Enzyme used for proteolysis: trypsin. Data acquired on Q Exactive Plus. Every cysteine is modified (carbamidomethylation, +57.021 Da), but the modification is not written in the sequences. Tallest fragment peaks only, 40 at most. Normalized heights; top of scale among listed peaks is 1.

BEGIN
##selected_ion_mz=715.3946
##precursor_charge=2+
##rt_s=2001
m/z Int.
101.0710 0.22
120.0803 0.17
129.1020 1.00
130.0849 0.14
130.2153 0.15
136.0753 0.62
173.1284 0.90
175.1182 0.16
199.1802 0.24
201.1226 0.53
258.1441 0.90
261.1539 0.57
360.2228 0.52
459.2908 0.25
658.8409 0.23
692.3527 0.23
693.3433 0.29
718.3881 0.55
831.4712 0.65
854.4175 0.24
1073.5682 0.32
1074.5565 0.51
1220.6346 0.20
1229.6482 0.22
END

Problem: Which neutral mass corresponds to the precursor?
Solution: 1428.775 Da, which is the difference m/z − 1.00728 multiplied by 2.

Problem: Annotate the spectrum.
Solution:
261.15,y2
360.22,y3
459.29,y4
718.39,y6
831.47,y7
1073.57,y9
201.12,b2
258.14,b3
129.10,y1-H2O
130.08,y1-NH3
854.42,b8-H2O
173.13,a2
101.07,immonium Q

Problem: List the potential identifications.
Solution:
1. SLGVNQICVVVNK	almost certain

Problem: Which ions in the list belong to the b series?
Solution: b2 and b3.

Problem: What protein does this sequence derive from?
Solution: Tr-type G domain-containing protein (NEZAVI_LOCUS1029, A0A9P0E0U1), residues 70 to 82.

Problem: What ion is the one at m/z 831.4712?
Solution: That's y7 at m/z 831.4712, in other words the last 7 residues (ICVVVNK), charge 1+.